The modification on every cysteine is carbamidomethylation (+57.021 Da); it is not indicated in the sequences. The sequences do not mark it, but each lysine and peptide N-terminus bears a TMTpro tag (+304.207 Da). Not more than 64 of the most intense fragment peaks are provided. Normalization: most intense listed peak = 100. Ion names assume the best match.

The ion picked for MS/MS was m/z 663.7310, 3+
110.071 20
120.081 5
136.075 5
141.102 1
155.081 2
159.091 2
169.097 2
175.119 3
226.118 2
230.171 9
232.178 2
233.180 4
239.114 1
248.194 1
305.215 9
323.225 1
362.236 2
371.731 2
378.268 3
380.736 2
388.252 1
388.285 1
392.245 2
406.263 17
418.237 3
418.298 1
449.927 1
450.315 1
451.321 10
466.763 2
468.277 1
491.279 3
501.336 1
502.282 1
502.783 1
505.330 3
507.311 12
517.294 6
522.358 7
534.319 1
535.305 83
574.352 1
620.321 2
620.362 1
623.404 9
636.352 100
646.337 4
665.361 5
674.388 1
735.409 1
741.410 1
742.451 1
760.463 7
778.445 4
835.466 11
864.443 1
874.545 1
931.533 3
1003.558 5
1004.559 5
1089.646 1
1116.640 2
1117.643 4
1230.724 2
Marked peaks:
mz,ion
110.07,imm H
835.47,b5
451.32,y1
623.40,y3
305.22,cleaved tag
522.36,y2
760.46,y4
665.36,b3
1004.56,b7 M+1
1003.56,b7
778.45,b4
505.33,b2
380.74,y4++
371.73,y4-H2O++
1116.64,b8
392.25,b1
226.12,internal GPA
742.45,y4-H2O
Proposed peptides:
#1 SLCLGPALIHTAK [0.99]
Modifications: only the fixed ones; Formula: C77[13C]14H155N19[15N]4O23S; Precursor error: -1.3 ppm; Matched intensity: 26%; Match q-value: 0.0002; Organism: Homo sapiens; Precursor neutral mass: 1988.171 Da; Order not shown by the fragments: P6-A7

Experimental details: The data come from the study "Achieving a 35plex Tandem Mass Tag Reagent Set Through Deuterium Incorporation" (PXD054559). This one is from Homo sapiens. Conditions of this sample: material: cells. The digesting enzyme was trypsin. Fragmentation used: HCD.